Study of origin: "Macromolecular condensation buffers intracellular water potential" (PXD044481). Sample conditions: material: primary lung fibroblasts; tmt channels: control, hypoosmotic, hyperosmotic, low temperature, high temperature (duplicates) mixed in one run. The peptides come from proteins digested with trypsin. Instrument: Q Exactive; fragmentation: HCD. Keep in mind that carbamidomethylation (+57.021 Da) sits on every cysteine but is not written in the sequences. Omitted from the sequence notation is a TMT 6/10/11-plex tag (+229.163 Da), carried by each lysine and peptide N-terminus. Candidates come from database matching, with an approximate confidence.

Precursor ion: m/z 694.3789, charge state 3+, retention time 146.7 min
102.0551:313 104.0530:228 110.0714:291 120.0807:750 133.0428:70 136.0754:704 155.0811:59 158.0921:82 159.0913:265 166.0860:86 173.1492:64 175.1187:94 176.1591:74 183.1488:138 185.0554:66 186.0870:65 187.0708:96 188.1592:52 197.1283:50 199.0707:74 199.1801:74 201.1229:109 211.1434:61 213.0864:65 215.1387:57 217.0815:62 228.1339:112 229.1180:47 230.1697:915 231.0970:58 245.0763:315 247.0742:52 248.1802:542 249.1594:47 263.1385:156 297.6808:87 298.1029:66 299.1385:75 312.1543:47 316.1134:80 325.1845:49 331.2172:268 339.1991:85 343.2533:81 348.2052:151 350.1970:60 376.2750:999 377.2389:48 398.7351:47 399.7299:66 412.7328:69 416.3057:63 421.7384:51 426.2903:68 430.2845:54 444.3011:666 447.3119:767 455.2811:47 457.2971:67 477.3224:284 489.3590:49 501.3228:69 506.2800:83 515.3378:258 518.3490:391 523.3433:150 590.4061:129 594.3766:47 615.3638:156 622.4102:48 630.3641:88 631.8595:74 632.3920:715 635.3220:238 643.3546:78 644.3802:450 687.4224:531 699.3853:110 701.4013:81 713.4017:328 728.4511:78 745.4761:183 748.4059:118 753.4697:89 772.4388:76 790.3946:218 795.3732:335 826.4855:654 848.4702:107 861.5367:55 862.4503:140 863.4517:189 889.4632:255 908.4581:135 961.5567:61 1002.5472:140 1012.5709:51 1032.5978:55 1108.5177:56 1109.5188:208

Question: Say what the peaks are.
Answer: 376.2750 [y1+] | 477.3224 [y2+] | 590.4061 [y3+] | 753.4697 [y4+] | 377.2389 [y4++] | 331.2172 [b1+] | 430.2845 [b2+] | 501.3228 [b3+] | 630.3641 [b4+] | 790.3946 [b5+] | 889.4632 [b6+] | 1002.5472 [b7+] | 102.0551 [E immonium] | 133.0428 [C(cam) immonium] | 136.0754 [Y immonium] | 230.1697 [whole tag]

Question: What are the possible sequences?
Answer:
* TVAECVLYYYLTK (90%)

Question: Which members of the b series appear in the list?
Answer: b1, b2, b3, b4, b5, b6 and b7.

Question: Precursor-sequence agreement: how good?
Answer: Compared with the calculated m/z (694.3846), the error amounts to -8.2 ppm.

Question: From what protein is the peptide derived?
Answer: Nuclear receptor corepressor 2 (Ncor2, Q9WU42), residues 462 to 474.

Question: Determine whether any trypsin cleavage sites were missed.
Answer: No.